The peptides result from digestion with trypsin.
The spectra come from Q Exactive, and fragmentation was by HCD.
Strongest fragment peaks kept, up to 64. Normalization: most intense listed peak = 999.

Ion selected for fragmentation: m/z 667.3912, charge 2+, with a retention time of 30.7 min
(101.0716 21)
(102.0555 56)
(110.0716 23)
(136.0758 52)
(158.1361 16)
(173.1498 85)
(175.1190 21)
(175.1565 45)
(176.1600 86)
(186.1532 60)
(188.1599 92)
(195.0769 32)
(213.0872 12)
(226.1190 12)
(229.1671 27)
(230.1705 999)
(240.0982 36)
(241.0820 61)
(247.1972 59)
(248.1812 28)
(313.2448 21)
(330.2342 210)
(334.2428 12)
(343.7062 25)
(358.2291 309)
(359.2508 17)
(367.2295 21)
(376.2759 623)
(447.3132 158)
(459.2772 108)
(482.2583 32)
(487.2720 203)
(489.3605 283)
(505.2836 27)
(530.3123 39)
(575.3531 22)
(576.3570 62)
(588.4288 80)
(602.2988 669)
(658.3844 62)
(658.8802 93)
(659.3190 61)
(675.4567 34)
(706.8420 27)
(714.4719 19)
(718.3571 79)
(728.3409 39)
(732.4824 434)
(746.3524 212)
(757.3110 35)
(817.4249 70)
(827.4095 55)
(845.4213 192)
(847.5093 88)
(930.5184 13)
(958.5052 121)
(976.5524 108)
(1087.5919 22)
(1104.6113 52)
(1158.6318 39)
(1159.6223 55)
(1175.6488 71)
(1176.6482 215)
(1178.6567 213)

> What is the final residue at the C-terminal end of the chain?
Lysine, symbol K.

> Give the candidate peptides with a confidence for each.
[TMT6plex]-QEDGSVLK[TMT6plex] - 99%

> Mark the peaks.
mz,ion
376.2759,y1
489.3605,y2
588.4288,y3
675.4567,y4
732.4824,y5
847.5093,y6
976.5524,y7
358.2291,b1
487.2720,b2
602.2988,b3
659.3190,b4
746.3524,b5
845.4213,b6
958.5052,b7
359.2508,y1-NH3
714.4719,y5-H2O
728.3409,b5-H2O
827.4095,b6-H2O
330.2342,a1
459.2772,a2
718.3571,a5
817.4249,a6
658.3844,parent-H2O++
658.8802,parent-NH3++
101.0716,imm. Q
102.0555,imm. E
230.1705,cleaved tag

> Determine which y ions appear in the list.
y1, y2, y3, y4, y5, y6 and y7.

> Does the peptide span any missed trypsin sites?
None present.

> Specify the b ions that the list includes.
b1, b2, b3, b4, b5, b6 and b7.

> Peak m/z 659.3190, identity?
Ion b4 is the peak at m/z 659.3190: the first 4 residues (QEDG), charge 1+.